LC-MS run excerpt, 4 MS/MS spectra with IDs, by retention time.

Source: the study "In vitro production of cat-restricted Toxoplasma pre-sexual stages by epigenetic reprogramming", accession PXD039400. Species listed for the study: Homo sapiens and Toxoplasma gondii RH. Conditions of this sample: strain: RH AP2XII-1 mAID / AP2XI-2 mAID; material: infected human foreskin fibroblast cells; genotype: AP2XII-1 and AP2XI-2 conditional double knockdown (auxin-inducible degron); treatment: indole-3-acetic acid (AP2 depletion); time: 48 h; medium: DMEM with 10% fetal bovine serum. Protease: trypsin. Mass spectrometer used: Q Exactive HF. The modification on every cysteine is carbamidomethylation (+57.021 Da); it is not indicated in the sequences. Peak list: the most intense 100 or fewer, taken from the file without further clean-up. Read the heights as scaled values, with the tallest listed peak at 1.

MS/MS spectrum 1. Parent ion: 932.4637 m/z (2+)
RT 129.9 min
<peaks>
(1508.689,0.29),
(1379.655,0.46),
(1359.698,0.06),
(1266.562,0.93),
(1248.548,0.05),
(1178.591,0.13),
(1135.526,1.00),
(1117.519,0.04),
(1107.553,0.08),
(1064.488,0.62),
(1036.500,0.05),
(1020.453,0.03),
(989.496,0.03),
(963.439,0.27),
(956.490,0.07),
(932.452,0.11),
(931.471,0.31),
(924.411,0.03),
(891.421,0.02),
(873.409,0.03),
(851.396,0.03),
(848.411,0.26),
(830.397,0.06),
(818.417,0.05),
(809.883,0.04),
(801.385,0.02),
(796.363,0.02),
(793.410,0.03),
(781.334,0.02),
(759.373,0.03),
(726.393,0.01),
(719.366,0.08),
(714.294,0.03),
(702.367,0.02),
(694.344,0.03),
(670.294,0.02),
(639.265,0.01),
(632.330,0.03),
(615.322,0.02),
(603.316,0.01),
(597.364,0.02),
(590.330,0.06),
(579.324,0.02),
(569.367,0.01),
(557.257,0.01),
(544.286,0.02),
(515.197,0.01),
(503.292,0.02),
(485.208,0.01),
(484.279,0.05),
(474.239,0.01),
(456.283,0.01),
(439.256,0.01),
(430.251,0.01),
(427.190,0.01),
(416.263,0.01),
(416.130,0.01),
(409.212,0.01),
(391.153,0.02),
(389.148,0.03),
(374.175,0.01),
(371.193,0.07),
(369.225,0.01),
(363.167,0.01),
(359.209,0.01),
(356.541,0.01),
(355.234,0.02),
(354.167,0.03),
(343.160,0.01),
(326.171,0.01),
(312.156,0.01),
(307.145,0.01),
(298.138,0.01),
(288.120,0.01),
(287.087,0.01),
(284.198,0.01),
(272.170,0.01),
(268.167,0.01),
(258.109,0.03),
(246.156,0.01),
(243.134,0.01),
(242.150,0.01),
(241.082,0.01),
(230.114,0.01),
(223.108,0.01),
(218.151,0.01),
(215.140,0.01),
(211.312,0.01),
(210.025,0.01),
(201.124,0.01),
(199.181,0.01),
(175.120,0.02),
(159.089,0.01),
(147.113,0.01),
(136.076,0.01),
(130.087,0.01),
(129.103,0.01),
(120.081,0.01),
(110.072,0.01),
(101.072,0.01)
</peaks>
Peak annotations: 175.120 y1 +R | 416.263 y3 +LQ | 503.292 y4 +S | 590.330 y5 +S | 719.366 y6 +E | 848.411 y7 +E | 963.439 y8 +D | 1064.488 y9 +T | 1135.526 y10 +A | 1266.562 y11 +M | 1379.655 y12 +L | 1508.689 y13 +E | 355.234 b3 +LLQ | 484.279 b4 +E | 597.364 b5 +L | 830.397 y7-H2O | 1117.519 y10-H2O | 1248.548 y11-H2O | 809.883 y14-H2O++ | 199.181 a2 | 456.283 a4 | 569.367 a5 | 201.124 int SL | 215.140 int EL-CO | 230.114 int QE-CO | 242.150 int LQ | 243.134 int EL | 258.109 int QE | 288.120 int ATD | 371.193 int LQE | 374.175 int ELM | 101.072 Q immonium
Suggested sequence: LLQELMATDEESSLQR selected as M+1
Estimated confidence: firm, 99%
Modified residues: none; Formula: C77H131N21O30S; Share of listed intensity explained: 72%; Precursor neutral mass: 1862.913 Da (M+1 peak); Order not shown by the fragments: L1-Q3, L14-Q15

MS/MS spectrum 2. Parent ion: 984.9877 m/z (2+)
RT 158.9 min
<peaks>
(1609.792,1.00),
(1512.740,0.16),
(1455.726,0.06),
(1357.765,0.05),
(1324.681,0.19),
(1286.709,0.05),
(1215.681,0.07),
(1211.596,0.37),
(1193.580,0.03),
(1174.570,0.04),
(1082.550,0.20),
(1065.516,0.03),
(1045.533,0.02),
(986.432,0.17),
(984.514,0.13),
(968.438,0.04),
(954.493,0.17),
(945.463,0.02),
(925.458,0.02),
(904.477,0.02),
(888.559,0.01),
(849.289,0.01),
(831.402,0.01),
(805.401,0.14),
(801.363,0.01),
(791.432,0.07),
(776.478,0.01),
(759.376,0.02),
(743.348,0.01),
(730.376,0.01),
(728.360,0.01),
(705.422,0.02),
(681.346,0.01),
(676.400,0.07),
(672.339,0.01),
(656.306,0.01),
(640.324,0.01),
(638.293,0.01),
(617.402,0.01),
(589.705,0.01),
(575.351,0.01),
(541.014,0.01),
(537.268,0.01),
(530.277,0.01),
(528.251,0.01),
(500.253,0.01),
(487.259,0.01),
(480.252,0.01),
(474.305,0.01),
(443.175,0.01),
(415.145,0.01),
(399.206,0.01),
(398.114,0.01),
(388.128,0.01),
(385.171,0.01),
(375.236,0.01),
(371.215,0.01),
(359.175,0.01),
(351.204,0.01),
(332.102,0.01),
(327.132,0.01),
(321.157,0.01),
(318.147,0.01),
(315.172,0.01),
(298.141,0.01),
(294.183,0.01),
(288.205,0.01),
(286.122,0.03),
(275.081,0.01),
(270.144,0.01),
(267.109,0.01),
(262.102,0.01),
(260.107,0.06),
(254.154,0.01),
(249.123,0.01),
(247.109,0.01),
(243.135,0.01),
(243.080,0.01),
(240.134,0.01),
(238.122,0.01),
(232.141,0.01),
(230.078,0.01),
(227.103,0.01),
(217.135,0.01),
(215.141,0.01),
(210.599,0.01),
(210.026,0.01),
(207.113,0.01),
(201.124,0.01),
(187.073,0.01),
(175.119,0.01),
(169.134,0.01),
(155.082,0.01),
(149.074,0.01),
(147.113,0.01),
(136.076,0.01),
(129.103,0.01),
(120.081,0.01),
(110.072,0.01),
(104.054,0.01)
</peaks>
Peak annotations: 175.119 y1 +R | 375.236 y3 +TV | 474.305 y4 +V | 575.351 y5 +T | 676.400 y6 +T | 791.432 y7 +D | 954.493 y8 +Y | 1082.550 y9 +Q | 1211.596 y10 +E | 1324.681 y11 +I | 1455.726 y12 +M | 728.360 y12++ | 1512.740 y13 +G | 1609.792 y14 +P | 805.401 y14++ | 260.107 b2 +MQ | 359.175 b3 +V | 1065.516 y9-NH3 | 1193.580 y10-H2O | 243.080 b2-NH3 | 155.082 int PG | 201.124 int TV | 215.141 int IE-CO | 243.135 int IE | 286.122 int PGM | 399.206 int PGMI | 528.251 int PGMIE | 656.306 int PGMIEQ | 104.054 M immonium | 136.076 Y immonium
Suggested sequence: MQVPGMIEQYDTTVTVR selected as M+1
Estimated confidence: firm, 99%
Modified residues: none; Formula: C84H138N22O28S2; Share of listed intensity explained: 74%; Organism: Toxoplasma gondii; Precursor neutral mass: 1967.961 Da (M+1 peak); Order not shown by the fragments: M1-Q2, T15-V16

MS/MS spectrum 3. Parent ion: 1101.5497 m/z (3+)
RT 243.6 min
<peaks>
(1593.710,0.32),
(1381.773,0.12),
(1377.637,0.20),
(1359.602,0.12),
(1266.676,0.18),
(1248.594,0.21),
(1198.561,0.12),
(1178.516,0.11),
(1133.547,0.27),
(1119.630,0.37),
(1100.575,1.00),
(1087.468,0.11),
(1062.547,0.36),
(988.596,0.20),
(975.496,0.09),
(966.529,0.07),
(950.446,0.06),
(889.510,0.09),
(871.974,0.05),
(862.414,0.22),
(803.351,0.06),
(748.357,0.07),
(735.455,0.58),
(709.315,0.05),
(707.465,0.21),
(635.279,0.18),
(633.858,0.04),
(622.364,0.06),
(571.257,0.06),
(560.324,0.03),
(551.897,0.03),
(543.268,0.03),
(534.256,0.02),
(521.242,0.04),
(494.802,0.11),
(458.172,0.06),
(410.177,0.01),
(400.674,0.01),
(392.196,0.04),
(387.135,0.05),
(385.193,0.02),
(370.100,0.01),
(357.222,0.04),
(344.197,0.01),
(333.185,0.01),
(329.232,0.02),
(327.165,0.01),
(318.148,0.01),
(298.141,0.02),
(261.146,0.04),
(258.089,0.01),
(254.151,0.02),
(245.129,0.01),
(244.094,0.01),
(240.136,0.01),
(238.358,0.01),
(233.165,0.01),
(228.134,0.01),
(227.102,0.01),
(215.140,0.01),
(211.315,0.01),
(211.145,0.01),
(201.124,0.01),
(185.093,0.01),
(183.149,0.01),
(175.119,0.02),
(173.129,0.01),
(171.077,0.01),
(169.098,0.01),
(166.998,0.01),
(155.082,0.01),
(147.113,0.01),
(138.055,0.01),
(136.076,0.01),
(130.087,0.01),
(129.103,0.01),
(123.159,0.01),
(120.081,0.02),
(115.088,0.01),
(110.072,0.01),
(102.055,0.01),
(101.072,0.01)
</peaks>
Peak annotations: 147.113 y1 +K | 392.196 y3 +MN | 521.242 y4 +E | 635.279 y5 +N | 318.148 y5++ | 748.357 y6 +L | 862.414 y7 +N | 975.496 y8 +L | 1062.547 y9 +S | 1133.547 y10 +A | 1248.594 y11 +D | 1377.637 y12 +E | 1593.710 y14 +SE | 357.222 b3 +RTV | 622.364 b6 +PPA | 735.455 b7 +L | 889.510 b9 +PG | 988.596 b10 +V | 494.802 b10++ | 1119.630 b11 +M | 560.324 b11++ | 633.858 b12++ +F | 129.103 y1-H2O | 130.087 y1-NH3 | 1359.602 y12-H2O | 1198.561 y22-NH3++ | 329.232 a3 | 155.082 int PG | 169.098 int PA | 173.129 int TV-CO | 183.149 int LP-CO | 201.124 int TV | 211.145 int LP | 228.134 int LN | 244.094 int NE | 254.151 int PGV | 385.193 int PGVM | 101.072 Q immonium | 102.055 E immonium | 120.081 F immonium
Suggested sequence: RTVPPALPGVMFLSGGQSEEDASLNLNEMNK selected as M+1
Estimated confidence: firm, 98%
Modified residues: none; Formula: C141H229N39O48S2; Share of listed intensity explained: 61%; Organism: Toxoplasma gondii; Precursor neutral mass: 3301.627 Da (M+1 peak); Order not shown by the fragments: R1-V3, P4-A6, P8-G9, L13-Q17, S18-E19, M29-N30

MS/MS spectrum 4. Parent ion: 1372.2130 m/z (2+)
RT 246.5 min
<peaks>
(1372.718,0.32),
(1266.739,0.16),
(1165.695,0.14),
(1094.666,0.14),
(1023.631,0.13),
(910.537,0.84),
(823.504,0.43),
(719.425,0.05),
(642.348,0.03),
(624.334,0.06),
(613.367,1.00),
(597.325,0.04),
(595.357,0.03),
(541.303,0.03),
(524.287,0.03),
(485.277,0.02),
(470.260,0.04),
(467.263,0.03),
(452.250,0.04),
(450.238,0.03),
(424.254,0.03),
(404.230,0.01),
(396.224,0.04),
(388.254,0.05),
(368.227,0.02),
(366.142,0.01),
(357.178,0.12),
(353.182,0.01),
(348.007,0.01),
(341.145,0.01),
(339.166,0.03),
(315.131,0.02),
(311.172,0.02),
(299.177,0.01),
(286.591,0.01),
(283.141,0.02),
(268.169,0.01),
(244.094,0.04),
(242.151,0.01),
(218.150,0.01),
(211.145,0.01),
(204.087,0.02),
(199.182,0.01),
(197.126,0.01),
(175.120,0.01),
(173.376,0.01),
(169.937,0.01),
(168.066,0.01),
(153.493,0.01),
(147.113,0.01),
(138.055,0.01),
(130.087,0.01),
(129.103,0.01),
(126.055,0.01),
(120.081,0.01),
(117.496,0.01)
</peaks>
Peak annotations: 147.113 y1 +K | 218.150 y2 +A | 388.254 y4 +GL | 613.367 y6 +PQ | 823.504 y8 +PI | 910.537 y9 +S | 1023.631 y10 +I | 1094.666 y11 +A | 1165.695 y12 +A | 1266.739 y13 +T | 244.094 b2 +EN | 357.178 b3 +L | 470.260 b4 +I | 541.303 b5 +A | 642.348 b6 +T | 129.103 y1-H2O | 130.087 y1-NH3 | 339.166 b3-H2O | 452.250 b4-H2O | 624.334 b6-H2O | 211.145 int PI | 242.151 int LQ | 283.141 int PQG | 396.224 int IPQG | 467.263 int PQGLA
Suggested sequence: ENLIATLQCSSEETAAISPIPQGLAK selected as M+2
Estimated confidence: firm, 98%
Modified residues: only the fixed ones; Formula: C117H197N31O42S; Share of listed intensity explained: 82%; Organism: Toxoplasma gondii; Precursor neutral mass: 2742.411 Da (M+2 peak); Order not shown by the fragments: E1-N2, L7-E13, P19-I20, P21-Q22, G23-L24